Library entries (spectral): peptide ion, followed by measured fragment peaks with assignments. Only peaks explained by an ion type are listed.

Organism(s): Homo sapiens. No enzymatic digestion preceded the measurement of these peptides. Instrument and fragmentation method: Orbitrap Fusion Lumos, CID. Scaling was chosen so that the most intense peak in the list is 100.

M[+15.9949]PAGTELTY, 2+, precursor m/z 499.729
182.081:37 <y1>,
245.095:3 <b2>,
283.129:20 <y2>,
603.244:2 <b6>,
716.327:22 <b7>,
799.366:7 <b8-H2O>,
817.375:100 <b8>
Conf.: high, 98%

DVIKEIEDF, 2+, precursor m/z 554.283
187.108:16 <a2>,
215.103:33 <b2>,
281.113:30 <y2>,
328.186:11 <b3>,
410.156:29 <y3>,
456.281:12 <b4>,
698.407:57 <b6>,
780.377:36 <y6>,
827.447:70 <b7>,
893.462:100 <y7>,
942.480:63 <b8>
Conf.: high, 99%

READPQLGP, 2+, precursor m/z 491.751
173.092:32 <y2>,
286.176:15 <y3>,
405.707:5 <b7++>,
434.218:68 <b8++>,
472.214:29 <b4>,
511.287:24 <y5>,
697.326:43 <b6>,
810.411:100 <b7>,
867.431:85 <b8>
Conf.: high, 98%